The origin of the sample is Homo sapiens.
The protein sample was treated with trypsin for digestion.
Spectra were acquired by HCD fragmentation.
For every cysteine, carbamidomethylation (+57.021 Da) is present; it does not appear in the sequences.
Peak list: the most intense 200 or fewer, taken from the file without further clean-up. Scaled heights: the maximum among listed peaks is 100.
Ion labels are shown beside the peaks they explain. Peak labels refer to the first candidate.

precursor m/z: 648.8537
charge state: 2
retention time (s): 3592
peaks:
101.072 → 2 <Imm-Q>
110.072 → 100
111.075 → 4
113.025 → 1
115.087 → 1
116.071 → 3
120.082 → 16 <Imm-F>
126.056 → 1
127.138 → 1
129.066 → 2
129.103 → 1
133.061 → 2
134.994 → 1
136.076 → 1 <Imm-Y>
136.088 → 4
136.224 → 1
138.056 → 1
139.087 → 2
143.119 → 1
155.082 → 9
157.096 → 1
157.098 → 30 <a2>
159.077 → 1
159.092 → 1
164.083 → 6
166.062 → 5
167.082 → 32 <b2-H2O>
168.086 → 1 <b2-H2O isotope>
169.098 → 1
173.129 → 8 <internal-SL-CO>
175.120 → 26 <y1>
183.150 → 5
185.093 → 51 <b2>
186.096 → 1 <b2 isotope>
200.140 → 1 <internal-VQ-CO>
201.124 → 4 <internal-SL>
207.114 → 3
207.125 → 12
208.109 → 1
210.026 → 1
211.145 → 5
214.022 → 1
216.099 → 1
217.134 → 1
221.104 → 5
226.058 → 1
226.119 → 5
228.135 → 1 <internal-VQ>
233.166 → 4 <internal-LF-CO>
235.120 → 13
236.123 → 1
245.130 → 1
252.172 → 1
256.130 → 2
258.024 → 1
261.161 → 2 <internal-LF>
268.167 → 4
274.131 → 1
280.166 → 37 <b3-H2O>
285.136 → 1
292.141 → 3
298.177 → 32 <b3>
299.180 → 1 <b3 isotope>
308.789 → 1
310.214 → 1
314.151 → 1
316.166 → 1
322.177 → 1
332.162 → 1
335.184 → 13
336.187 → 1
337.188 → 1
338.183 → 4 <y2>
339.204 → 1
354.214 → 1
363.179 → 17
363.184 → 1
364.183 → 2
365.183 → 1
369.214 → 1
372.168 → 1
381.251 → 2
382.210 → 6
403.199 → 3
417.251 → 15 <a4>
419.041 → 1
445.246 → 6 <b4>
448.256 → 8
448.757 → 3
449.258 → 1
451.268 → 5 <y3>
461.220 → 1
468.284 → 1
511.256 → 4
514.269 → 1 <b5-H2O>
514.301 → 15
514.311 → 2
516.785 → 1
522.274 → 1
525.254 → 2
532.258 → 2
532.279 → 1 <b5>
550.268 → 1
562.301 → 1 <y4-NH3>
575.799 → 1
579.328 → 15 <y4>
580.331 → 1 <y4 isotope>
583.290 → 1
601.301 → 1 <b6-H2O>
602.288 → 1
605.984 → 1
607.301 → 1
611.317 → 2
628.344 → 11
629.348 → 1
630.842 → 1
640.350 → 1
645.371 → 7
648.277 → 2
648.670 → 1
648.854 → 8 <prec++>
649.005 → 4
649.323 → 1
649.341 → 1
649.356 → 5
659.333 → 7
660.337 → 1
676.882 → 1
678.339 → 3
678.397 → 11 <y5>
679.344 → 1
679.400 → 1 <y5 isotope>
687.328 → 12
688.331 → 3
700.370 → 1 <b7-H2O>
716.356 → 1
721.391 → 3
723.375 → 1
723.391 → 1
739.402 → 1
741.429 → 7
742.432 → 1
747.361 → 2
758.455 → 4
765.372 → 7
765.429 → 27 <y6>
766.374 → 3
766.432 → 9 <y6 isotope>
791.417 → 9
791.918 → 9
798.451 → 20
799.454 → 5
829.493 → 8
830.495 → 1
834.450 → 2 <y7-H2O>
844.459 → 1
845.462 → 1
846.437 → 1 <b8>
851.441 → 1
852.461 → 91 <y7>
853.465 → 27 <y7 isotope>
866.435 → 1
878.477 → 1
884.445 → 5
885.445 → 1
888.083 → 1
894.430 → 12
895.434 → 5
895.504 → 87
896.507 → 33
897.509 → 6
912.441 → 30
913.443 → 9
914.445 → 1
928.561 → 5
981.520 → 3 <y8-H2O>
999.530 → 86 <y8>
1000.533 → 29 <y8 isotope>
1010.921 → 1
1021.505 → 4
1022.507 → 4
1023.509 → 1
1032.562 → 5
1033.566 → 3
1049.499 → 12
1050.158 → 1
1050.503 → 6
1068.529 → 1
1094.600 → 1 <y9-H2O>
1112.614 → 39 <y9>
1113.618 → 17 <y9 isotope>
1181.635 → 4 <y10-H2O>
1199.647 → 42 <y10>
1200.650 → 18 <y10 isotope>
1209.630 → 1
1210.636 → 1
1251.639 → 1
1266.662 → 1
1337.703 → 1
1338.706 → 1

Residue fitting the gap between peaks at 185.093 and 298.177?
The residue matching the gap of 113.084 is leucine or isoleucine (L/I), residue mass 113.084.

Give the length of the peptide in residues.
11 residues.

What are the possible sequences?
PSLFSSVQLYR - 99%